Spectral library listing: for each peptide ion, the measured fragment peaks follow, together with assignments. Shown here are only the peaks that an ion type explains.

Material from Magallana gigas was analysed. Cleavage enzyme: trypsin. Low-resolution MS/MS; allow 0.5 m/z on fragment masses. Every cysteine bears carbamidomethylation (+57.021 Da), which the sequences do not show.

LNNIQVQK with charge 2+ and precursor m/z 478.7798
729.4 | 100 y6
502.3 | 63 y4
469.6 | 52 precursor-H2O^2
228.1 | 41 b2
374.3 | 33 y3
730.4 | 33 y6+i
615.4 | 32 y5
455.2 | 30 b4
810.4 | 22 b7
342.2 | 21 b3
275.2 | 18 y2
793.4 | 18 b7-NH3
427.3 | 16 a4
503.2 | 14 y4+i
583.3 | 14 b5
682.4 | 12 b6
843.4 | 12 y7
258.2 | 11 y2-NH3
794.4 | 11 b7-NH3+i
456.3 | 11 b4+i
422.5 | 11 y7^2
665.3 | 10 b6-NH3
811.4 | 10 b7+i
211.1 | 10 b2-NH3
616.4 | 10 y5+i
147.1 | 9 y1
485.2 | 7 y4-NH3
Certainty: 99%

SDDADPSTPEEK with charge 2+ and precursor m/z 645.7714
787.4 | 100 y7
504.2 | 61 b5
636.6 | 52 precursor-H2O^2
502.3 | 41 y4
788.4 | 35 y7+i
789.3 | 28 b8
902.4 | 21 y8
505.1 | 10 b5+i
486.2 | 10 b5-H2O
790.3 | 10 b8+i
903.4 | 9 y8+i
503.4 | 9 y4+i
389.2 | 8 b4
318.2 | 7 b3
771.4 | 7 b8-H2O
601.3 | 6 b6
973.5 | 6 y9
Certainty: 99%

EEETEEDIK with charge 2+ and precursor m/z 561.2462
552.5 | 100 precursor-H2O^2
504.3 | 22 y4
633.3 | 18 y5
734.3 | 15 y6
471.2 | 10 b4-H2O
600.2 | 8 b5-H2O
957.3 | 7 b8-H2O
375.3 | 7 y3
863.3 | 7 y7
260.2 | 7 y2
432.4 | 7 y7^2
370.2 | 6 b3-H2O
Certainty: 99%

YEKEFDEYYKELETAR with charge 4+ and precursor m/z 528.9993
607.9 | 100 y14^3
651.1 | 55 y15^3
505.5 | 49 y8^2
586.8 | 49 y9^2
812.5 | 45 b6
406.9 | 22 b6^2
347.3 | 21 y3
471.3 | 19 b7^2
813.5 | 17 b6+i
391.9 | 17 y9^3
589.5 | 14 y5
265.2 | 14 a2
476.3 | 12 y4
763.1 | 12 b11^2
293.2 | 11 b2
435.0 | 8 y10^3
Certainty: 99%